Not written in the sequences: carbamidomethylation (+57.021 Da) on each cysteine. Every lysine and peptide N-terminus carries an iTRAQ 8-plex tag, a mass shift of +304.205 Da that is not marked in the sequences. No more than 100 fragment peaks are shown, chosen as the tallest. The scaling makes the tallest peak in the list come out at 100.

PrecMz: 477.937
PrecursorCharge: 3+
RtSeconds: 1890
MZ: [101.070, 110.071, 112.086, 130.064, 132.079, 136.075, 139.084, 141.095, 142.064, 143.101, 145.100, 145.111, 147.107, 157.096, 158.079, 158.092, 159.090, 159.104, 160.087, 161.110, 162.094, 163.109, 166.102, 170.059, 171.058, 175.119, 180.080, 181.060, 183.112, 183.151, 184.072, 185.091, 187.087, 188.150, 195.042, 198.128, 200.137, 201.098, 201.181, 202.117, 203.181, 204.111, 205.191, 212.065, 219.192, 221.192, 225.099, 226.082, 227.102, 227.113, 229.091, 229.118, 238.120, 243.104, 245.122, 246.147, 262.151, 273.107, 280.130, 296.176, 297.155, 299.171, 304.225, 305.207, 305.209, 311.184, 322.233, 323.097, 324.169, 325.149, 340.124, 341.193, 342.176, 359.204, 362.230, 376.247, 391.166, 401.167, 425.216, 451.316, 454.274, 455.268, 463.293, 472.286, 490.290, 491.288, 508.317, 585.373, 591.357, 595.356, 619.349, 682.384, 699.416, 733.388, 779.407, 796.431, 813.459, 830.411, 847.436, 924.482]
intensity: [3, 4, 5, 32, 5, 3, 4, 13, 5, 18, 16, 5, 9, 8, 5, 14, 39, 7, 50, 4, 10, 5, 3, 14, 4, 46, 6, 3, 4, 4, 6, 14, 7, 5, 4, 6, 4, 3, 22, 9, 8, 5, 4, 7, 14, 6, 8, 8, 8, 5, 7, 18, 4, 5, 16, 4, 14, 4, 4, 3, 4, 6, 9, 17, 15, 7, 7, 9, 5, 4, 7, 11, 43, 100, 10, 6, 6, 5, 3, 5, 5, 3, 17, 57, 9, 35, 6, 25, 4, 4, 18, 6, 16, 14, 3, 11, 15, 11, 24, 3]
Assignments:
  175.12 y1
  262.15 y2
  359.20 y3
  472.29 y4
  585.37 y5
  699.42 y6
  813.46 y7
  491.29 b1
  619.35 b2
  733.39 b3
  847.44 b4
  158.09 y1-NH3
  245.12 y2-NH3
  341.19 y3-H2O
  342.18 y3-NH3
  454.27 y4-H2O
  455.27 y4-NH3
  682.38 y6-NH3
  796.43 y7-NH3
  924.48 y8-NH3
  830.41 b4-NH3
  463.29 a1
  591.36 a2
  157.10 int PS-CO
  185.09 int PS
  201.10 int NN-CO
  229.09 int NN
  101.07 imm Q
  112.09 imm R-NH3
  159.09 imm W
Sequence: WQNNLLPSR
Assignment confidence: very high
Other contenders: n/a
Modified residues: only the fixed ones | Elemental formula: C57[13C]7H102N19[15N]O17 | Share of listed intensity explained: 51% | Backbone bonds with an ion: 8 of 8 | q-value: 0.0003 | Species: Mus musculus | Order not shown by the fragments: none

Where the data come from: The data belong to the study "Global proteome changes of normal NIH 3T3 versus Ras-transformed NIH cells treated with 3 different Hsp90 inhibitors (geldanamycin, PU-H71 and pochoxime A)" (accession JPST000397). The sample analysed here came from Mus musculus. Recorded for this sample: material: cultured fibroblast cells; time: 24 h treatment; medium: DMEM with 10% fetal bovine serum; mixed in run: normal NIH-3T3 and Ras-transformed NIH-3T3 cells treated with vehicle (DMSO), geldanamycin, PU-H71 or pochoxime A. enzyme=trypsin. Acquisition was done on TripleTOF 5600.